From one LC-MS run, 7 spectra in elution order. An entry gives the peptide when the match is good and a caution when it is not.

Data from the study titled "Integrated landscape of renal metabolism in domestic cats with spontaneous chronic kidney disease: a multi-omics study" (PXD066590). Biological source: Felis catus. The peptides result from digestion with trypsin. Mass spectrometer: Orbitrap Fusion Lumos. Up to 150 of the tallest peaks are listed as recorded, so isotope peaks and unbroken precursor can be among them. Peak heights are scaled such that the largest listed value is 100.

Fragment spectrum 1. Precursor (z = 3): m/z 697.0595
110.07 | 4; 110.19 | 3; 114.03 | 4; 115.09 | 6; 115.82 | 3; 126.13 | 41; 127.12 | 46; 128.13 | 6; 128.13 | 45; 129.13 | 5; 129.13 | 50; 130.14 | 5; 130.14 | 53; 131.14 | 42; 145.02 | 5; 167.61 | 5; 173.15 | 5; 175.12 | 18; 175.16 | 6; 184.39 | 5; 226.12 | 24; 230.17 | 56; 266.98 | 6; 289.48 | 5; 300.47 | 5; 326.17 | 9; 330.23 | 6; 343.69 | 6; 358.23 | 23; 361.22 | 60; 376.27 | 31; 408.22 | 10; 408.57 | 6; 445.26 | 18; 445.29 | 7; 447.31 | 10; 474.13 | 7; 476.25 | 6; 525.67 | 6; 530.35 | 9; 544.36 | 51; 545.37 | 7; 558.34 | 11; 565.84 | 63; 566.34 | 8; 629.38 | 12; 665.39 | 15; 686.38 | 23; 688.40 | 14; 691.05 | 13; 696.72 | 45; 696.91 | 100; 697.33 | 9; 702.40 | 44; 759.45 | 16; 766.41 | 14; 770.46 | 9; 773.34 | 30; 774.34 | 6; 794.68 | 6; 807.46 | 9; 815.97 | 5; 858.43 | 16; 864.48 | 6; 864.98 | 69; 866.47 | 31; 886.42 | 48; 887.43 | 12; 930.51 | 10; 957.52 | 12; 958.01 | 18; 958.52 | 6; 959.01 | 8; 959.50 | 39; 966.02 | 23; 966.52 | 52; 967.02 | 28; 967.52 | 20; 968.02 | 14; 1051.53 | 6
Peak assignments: 175.12 -> y1; 361.22 -> y3; 476.25 -> y4; 686.38 -> y6; 565.84 -> y8^2; 766.41 -> y13^2; 866.47 -> y15^2; 358.23 -> b1; 445.26 -> b2; 558.34 -> b3; 629.38 -> b4; 959.50 -> b8; 702.40 -> b10^2; 807.46 -> b12^2; 864.98 -> b13^2; 330.23 -> a1; 530.35 -> a3; 691.05 -> precursor-H2O^3; 326.17 -> internal PID; 445.29 -> internal SK[TMT6plex]; 230.17 -> tag ion; 126.13 -> tag reporter; 127.12 -> tag reporter; 128.13 -> tag reporter; 128.13 -> tag reporter; 129.13 -> tag reporter; 129.13 -> tag reporter; 130.14 -> tag reporter; 130.14 -> tag reporter; 131.14 -> tag reporter; 566.34 -> y8^2 M+1
Suggested sequence: [TMT6plex]-QSIAGSADSK[TMT6plex]PIDVSR (99%)
PTMs: a TMT 6/10/11-plex tag on the N-terminus and a TMT 6/10/11-plex tag on K10
Monoisotopic mass: 2088.1581 Da
Intensity explained: 53%
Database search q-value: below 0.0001
Protein's organism: Felis catus
Observed mass: 2088.157 Da

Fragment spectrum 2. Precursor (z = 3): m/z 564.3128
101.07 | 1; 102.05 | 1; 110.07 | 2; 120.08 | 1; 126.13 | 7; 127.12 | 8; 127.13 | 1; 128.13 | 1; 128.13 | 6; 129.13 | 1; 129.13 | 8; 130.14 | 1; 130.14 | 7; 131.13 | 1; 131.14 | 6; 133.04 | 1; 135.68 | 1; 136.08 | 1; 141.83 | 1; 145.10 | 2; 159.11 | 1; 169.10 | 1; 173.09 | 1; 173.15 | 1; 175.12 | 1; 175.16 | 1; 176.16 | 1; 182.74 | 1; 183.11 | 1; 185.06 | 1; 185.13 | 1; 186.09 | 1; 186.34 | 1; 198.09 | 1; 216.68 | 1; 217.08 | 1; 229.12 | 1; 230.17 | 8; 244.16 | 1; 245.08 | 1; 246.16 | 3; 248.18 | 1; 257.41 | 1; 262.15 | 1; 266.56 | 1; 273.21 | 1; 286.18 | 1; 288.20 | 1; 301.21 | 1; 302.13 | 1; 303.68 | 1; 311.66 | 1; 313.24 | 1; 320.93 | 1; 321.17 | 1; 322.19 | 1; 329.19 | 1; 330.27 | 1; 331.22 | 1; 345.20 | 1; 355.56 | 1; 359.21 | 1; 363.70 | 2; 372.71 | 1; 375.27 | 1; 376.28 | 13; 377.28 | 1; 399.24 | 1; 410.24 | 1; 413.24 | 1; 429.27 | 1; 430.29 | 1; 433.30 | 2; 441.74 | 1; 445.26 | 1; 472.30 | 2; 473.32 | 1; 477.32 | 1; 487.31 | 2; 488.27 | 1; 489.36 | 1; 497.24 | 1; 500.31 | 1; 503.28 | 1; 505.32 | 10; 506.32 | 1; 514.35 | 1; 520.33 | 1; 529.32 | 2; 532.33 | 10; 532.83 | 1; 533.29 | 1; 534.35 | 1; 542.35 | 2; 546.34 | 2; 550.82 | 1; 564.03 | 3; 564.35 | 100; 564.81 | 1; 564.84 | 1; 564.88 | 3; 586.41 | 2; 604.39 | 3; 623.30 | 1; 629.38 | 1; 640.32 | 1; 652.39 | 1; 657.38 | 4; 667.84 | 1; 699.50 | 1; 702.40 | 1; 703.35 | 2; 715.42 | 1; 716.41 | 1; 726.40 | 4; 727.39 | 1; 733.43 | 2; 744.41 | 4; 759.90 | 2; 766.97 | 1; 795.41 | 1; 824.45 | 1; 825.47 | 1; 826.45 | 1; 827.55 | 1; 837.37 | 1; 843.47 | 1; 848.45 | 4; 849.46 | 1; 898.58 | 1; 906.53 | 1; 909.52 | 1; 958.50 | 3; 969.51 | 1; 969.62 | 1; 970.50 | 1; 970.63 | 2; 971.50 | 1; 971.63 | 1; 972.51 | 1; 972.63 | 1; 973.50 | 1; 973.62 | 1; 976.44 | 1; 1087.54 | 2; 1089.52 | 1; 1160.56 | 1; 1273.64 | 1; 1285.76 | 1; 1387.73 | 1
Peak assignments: 376.28 -> y1; 505.32 -> y2; 604.39 -> y3; 733.43 -> y4; 848.45 -> y5; 359.21 -> b1; 472.30 -> b2; 529.32 -> b3; 657.38 -> b4; 744.41 -> b5; 843.47 -> b6; 958.50 -> b7; 1087.54 -> b8; 487.31 -> y2-H2O; 244.16 -> y2-H2O^2; 715.42 -> y4-H2O; 726.40 -> b5-H2O; 727.39 -> b5-NH3; 825.47 -> b6-H2O; 826.45 -> b6-NH3; 331.22 -> a1; 629.38 -> a4; 716.41 -> a5; 186.09 -> internal GQ; 217.08 -> internal DE-CO; 229.12 -> internal EV; 245.08 -> internal DE; 302.13 -> internal SVD; 101.07 -> imm(Q); 102.05 -> imm(E); 230.17 -> tag ion; 126.13 -> tag reporter; 127.12 -> tag reporter; 127.13 -> tag reporter; 128.13 -> tag reporter; 128.13 -> tag reporter; 129.13 -> tag reporter; 129.13 -> tag reporter; 130.14 -> tag reporter; 130.14 -> tag reporter; 131.13 -> tag reporter; 131.14 -> tag reporter; 377.28 -> y1 M+1; 506.32 -> y2 M+1; 849.46 -> y5 M+1
Suggested sequence: [TMT6plex]-EIGQSVDEVEK[TMT6plex] (99%)
PTMs: a TMT 6/10/11-plex tag on the N-terminus and a TMT 6/10/11-plex tag on K11
Monoisotopic mass: 1689.9191 Da
Intensity explained: 38%
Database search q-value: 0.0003
Protein's organism: Felis catus
Observed mass: 1689.917 Da

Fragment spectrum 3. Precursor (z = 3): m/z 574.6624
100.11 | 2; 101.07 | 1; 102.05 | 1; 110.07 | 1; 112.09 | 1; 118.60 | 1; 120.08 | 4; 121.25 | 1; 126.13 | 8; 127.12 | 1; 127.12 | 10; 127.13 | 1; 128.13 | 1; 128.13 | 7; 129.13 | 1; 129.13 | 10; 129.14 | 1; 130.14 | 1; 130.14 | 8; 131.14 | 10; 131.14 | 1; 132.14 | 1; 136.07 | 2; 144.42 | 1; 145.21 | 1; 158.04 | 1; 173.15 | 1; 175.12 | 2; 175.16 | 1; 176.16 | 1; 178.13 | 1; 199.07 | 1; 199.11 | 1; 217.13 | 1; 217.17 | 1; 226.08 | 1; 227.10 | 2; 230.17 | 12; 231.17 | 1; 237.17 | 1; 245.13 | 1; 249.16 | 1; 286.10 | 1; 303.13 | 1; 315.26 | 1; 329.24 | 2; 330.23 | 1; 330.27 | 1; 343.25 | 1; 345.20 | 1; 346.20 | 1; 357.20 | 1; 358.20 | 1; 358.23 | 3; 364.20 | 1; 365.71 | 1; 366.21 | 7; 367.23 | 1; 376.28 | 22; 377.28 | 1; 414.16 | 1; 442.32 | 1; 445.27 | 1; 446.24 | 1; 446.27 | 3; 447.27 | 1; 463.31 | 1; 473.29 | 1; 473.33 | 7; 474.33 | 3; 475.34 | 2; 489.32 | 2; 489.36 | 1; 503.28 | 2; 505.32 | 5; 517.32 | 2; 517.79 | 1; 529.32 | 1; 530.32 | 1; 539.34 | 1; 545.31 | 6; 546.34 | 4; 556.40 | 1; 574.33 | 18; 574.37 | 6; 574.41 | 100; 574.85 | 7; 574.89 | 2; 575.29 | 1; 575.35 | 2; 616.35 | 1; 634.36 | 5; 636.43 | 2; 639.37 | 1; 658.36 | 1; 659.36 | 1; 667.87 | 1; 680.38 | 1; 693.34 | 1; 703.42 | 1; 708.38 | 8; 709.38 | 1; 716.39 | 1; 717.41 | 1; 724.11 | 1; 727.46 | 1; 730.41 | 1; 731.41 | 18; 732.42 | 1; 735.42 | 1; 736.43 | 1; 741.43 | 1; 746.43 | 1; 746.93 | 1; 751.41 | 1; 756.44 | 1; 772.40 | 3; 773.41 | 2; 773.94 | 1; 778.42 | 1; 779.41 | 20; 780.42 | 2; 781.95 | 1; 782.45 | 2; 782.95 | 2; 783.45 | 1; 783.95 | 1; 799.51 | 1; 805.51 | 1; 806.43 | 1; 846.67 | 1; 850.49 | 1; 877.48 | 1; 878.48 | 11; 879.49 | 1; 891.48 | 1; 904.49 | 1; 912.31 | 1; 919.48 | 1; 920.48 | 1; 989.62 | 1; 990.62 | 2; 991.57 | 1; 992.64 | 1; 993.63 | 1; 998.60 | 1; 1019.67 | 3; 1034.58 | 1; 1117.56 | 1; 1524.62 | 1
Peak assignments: 376.28 -> y1; 505.32 -> y2; 634.36 -> y3; 731.41 -> y4; 366.21 -> y4^2; 345.20 -> b1; 446.24 -> b2; 545.31 -> b3; 708.38 -> b4; 779.41 -> b5; 878.48 -> b6; 991.57 -> b7; 616.35 -> y3-H2O; 357.20 -> y4-H2O^2; 517.32 -> a3; 680.38 -> a4; 751.41 -> a5; 850.49 -> a6; 199.11 -> internal PE-CO; 227.10 -> internal PE; 102.05 -> imm(E); 136.07 -> imm(Y); 230.17 -> tag ion; 126.13 -> tag reporter; 127.12 -> tag reporter; 127.12 -> tag reporter; 127.13 -> tag reporter; 128.13 -> tag reporter; 128.13 -> tag reporter; 129.13 -> tag reporter; 129.13 -> tag reporter; 129.14 -> tag reporter; 130.14 -> tag reporter; 130.14 -> tag reporter; 131.14 -> tag reporter; 131.14 -> tag reporter; 132.14 -> tag reporter M+1; 231.17 -> tag ion M+1; 377.28 -> y1 M+1; 709.38 -> b4 M+1; 732.42 -> y4 M+1; 780.42 -> b5 M+1; 879.49 -> b6 M+1
Suggested sequence: [TMT6plex]-DTVYAVIPEEK[TMT6plex] (99%)
PTMs: a TMT 6/10/11-plex tag on the N-terminus and a TMT 6/10/11-plex tag on K11
Monoisotopic mass: 1720.9653 Da
Intensity explained: 43%
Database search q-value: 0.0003
Protein's organism: Felis catus
Observed mass: 1720.965 Da

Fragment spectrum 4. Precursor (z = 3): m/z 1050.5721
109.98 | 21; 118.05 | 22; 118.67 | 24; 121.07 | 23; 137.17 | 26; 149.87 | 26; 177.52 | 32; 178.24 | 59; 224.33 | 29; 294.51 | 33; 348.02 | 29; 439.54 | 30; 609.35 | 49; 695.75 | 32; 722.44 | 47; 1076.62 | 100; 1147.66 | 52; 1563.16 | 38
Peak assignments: 1076.62 -> y11; 1147.66 -> y12; 609.35 -> b3; 722.44 -> b4
Suggested sequence: [TMT6plex]-HELLLGAAGSGPGAGQQQTAPGALLQAGPPR (60%); alternatively another sequence or form (40%)
Observed mass: 3148.694 Da

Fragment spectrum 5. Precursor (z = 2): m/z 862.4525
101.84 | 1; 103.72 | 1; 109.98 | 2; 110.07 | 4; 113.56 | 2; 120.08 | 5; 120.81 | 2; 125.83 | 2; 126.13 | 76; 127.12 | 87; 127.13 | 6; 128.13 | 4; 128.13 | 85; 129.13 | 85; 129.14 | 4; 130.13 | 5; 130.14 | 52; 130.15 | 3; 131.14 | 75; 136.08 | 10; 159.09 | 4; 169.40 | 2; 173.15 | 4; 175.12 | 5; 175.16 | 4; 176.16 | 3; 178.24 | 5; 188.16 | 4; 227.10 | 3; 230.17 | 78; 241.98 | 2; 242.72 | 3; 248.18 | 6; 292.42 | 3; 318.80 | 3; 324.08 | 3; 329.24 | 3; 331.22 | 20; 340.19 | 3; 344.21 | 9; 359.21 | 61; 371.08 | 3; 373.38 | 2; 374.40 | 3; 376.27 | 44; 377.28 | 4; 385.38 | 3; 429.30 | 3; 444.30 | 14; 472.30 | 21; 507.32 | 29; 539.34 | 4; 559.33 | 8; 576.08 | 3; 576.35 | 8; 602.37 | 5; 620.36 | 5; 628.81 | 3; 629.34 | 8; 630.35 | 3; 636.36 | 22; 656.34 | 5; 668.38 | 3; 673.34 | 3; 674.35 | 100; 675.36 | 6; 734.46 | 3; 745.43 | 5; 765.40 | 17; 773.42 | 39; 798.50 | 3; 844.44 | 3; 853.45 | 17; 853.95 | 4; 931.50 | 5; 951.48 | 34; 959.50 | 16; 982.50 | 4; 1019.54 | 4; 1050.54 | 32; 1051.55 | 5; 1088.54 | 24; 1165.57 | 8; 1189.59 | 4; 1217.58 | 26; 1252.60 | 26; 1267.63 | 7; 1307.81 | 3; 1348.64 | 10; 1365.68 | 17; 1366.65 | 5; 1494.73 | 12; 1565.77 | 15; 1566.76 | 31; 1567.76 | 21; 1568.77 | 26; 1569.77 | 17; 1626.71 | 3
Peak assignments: 376.27 -> y1; 507.32 -> y2; 636.36 -> y3; 1050.54 -> y7; 1252.60 -> y9; 1365.68 -> y10; 359.21 -> b1; 472.30 -> b2; 674.35 -> b4; 1088.54 -> b8; 1217.58 -> b9; 1348.64 -> b10; 656.34 -> b4-H2O; 331.22 -> a1; 444.30 -> a2; 559.33 -> a3; 1189.59 -> a9; 853.45 -> precursor-H2O^2; 120.08 -> imm(F); 230.17 -> tag ion; 126.13 -> tag reporter; 127.12 -> tag reporter; 127.13 -> tag reporter; 128.13 -> tag reporter; 128.13 -> tag reporter; 129.13 -> tag reporter; 129.14 -> tag reporter; 130.13 -> tag reporter; 130.14 -> tag reporter; 130.15 -> tag reporter; 131.14 -> tag reporter; 377.28 -> y1 M+1; 675.36 -> b4 M+1; 853.95 -> precursor-H2O^2 M+1; 1051.55 -> y7 M+1
Suggested sequence: [TMT6plex]-ELDSFPP[Oxidation]GEMK[TMT6plex] (85%); alternatively [TMT6plex]-ELDSFP[Oxidation]PGEMK[TMT6plex] (5%)
These differ only in where the modification sits.
PTMs: a TMT 6/10/11-plex tag on the N-terminus, oxidation on P7 and a TMT 6/10/11-plex tag on K11
Monoisotopic mass: 1722.8904 Da
Intensity explained: 71%
Protein's organism: Felis catus
Observed mass: 1722.890 Da

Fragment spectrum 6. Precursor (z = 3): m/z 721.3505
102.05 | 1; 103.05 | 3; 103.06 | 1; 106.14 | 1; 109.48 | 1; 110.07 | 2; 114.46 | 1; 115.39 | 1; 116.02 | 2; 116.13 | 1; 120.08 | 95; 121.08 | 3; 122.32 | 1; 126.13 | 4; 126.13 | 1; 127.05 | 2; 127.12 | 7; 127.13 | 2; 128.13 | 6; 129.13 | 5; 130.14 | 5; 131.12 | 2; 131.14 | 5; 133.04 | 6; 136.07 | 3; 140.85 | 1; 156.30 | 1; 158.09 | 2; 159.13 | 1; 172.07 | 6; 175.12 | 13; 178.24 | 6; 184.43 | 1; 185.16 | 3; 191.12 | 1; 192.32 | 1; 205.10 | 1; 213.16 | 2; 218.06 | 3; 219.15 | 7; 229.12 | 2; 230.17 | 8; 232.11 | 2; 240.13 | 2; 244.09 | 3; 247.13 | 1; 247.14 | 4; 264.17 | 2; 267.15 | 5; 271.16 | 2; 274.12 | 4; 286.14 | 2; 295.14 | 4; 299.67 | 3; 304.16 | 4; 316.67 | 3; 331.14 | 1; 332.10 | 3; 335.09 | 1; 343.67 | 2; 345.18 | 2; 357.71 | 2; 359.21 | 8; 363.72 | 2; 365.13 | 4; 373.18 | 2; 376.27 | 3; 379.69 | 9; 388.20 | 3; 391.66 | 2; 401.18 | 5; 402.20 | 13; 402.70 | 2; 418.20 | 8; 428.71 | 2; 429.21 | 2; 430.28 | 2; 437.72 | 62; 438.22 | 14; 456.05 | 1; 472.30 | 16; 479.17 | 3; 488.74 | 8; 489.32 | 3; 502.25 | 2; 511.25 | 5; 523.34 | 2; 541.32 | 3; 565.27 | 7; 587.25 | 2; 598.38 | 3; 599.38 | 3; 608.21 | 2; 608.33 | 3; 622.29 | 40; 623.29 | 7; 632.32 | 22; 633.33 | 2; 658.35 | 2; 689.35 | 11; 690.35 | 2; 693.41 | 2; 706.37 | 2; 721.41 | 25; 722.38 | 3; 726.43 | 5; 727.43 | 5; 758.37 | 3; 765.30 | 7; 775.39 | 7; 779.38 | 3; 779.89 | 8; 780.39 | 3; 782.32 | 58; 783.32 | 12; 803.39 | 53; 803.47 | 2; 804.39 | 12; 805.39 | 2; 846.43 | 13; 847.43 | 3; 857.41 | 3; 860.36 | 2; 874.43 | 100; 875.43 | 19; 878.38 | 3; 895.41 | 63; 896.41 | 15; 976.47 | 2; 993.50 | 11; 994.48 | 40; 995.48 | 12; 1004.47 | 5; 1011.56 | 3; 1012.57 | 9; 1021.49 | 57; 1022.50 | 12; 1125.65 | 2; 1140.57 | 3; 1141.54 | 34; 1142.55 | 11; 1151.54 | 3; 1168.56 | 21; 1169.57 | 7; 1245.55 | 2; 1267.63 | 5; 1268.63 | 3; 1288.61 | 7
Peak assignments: 175.12 -> y1; 304.16 -> y2; 418.20 -> y3; 565.27 -> y4; 622.29 -> y5; 782.32 -> y6; 391.66 -> y6^2; 895.41 -> y7; 994.48 -> y8; 1141.54 -> y9; 1288.61 -> y10; 359.21 -> b1; 472.30 -> b2; 632.32 -> b3; 689.35 -> b4; 803.39 -> b5; 874.43 -> b6; 1021.49 -> b7; 1168.56 -> b8; 1267.63 -> b9; 158.09 -> y1-NH3; 401.18 -> y3-NH3; 765.30 -> y6-NH3; 878.38 -> y7-NH3; 976.47 -> y8-H2O; 857.41 -> b6-NH3; 1004.47 -> b7-NH3; 1151.54 -> b8-NH3; 775.39 -> a5; 846.43 -> a6; 993.50 -> a7; 1140.57 -> a8; 172.07 -> internal GN; 185.16 -> internal VL-CO; 205.10 -> internal GF; 213.16 -> internal VL; 218.06 -> internal C[Carbamidomethyl]G; 219.15 -> internal FV-CO; 244.09 -> internal NE; 247.14 -> internal FV; 267.15 -> internal FF-CO; 274.12 -> internal LC[Carbamidomethyl]; 295.14 -> internal FF; 331.14 -> internal LC[Carbamidomethyl]G; 332.10 -> internal C[Carbamidomethyl]GN; 365.13 -> internal C[Carbamidomethyl]GF; 479.17 -> internal C[Carbamidomethyl]GFN; 102.05 -> imm(E); 120.08 -> imm(F); 133.04 -> imm(C(cam)); 230.17 -> tag ion; 126.13 -> tag reporter; 126.13 -> tag reporter; 127.12 -> tag reporter; 127.13 -> tag reporter; 128.13 -> tag reporter; 129.13 -> tag reporter; 130.14 -> tag reporter; 131.14 -> tag reporter; 121.08 -> imm(F) M+1; 623.29 -> y5 M+1; 633.33 -> b3 M+1; 690.35 -> b4 M+1; 783.32 -> y6 M+1; 804.39 -> b5 M+1; 805.39 -> b5 M+2; 847.43 -> a6 M+1; 875.43 -> b6 M+1; 896.41 -> y7 M+1; 995.48 -> y8 M+1; 1022.50 -> b7 M+1; 1142.55 -> y9 M+1; 1169.57 -> b8 M+1; 1268.63 -> b9 M+1
Suggested sequence: [TMT6plex]-ELC[Carbamidomethyl]GNAFFVLC[Carbamidomethyl]GFNER (99%)
PTMs: a TMT 6/10/11-plex tag on the N-terminus, carbamidomethylation on C3 and carbamidomethylation on C11
Monoisotopic mass: 2161.0288 Da
Intensity explained: 77%
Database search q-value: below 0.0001
Protein's organism: Felis catus
Observed mass: 2161.030 Da

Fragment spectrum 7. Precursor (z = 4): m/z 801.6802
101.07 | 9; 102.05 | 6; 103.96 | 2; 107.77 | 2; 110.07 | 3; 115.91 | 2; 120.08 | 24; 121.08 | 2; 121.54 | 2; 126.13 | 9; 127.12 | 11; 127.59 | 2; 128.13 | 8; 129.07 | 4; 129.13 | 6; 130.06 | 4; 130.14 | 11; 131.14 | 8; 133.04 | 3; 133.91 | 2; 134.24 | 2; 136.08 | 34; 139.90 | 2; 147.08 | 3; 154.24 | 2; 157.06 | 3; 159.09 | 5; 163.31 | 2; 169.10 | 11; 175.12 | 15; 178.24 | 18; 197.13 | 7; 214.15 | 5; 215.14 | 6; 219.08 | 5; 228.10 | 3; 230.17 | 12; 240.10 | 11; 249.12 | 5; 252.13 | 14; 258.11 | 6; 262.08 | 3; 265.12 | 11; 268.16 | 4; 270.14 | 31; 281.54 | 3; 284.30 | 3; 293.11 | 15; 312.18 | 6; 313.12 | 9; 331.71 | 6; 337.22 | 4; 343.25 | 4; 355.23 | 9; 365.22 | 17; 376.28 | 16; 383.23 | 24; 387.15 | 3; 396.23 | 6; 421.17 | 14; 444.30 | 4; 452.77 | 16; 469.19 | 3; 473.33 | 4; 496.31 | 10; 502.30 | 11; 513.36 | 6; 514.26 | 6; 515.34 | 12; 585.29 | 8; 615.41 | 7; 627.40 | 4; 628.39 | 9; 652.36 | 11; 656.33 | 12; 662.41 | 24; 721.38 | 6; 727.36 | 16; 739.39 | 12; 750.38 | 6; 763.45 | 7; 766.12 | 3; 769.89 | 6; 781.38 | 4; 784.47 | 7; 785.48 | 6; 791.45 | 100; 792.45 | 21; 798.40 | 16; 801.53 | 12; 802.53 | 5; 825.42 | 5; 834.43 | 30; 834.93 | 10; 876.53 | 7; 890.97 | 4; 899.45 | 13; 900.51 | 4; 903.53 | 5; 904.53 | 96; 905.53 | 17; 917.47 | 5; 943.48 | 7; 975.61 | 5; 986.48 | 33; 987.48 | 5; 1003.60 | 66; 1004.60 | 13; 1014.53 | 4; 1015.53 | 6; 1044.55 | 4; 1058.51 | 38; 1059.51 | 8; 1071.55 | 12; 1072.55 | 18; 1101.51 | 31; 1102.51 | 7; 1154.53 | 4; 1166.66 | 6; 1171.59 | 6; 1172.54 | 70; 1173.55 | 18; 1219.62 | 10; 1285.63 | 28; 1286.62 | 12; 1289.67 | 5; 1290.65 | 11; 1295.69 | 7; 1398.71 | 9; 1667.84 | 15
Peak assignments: 175.12 -> y1; 312.18 -> y2; 514.26 -> y4; 585.29 -> y5; 656.33 -> y6; 727.36 -> y7; 798.40 -> y8; 899.45 -> y9; 986.48 -> y10; 1101.51 -> y11; 1172.54 -> y12; 1285.63 -> y13; 1398.71 -> y14; 750.38 -> y15^2; 1667.84 -> y17; 834.43 -> y17^2; 890.97 -> y18^2; 343.25 -> b1; 444.30 -> b2; 515.34 -> b3; 662.41 -> b4; 791.45 -> b5; 904.53 -> b6; 1003.60 -> b7; 1166.66 -> b8; 1295.69 -> b9; 1154.53 -> y12-H2O; 825.42 -> y17-H2O^2; 763.45 -> a5; 876.53 -> a6; 975.61 -> a7; 169.10 -> internal PA; 197.13 -> internal TL-H2O; 215.14 -> internal TL; 240.10 -> internal EQ-H2O; 252.13 -> internal PAT-H2O; 258.11 -> internal EQ; 265.12 -> internal YE-CO; 270.14 -> internal PAT; 293.11 -> internal YE; 383.23 -> internal IPAT; 421.17 -> internal YEQ; 496.31 -> internal PATLI; 101.07 -> imm(Q); 102.05 -> imm(E); 110.07 -> imm(H); 120.08 -> imm(F); 136.08 -> imm(Y); 230.17 -> tag ion; 126.13 -> tag reporter; 127.12 -> tag reporter; 128.13 -> tag reporter; 129.13 -> tag reporter; 130.14 -> tag reporter; 131.14 -> tag reporter; 121.08 -> imm(F) M+1; 792.45 -> b5 M+1; 834.93 -> y17^2 M+1; 905.53 -> b6 M+1; 987.48 -> y10 M+1; 1004.60 -> b7 M+1; 1102.51 -> y11 M+1; 1173.55 -> y12 M+1; 1286.62 -> y13 M+1
Suggested sequence: [TMT6plex]-LTAFELVYEQIPATLIADSTAAAAMAHR (99%)
PTMs: a TMT 6/10/11-plex tag on the N-terminus
Monoisotopic mass: 3202.6899 Da
Intensity explained: 71%
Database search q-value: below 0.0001
Protein's organism: Felis catus
Observed mass: 3202.692 Da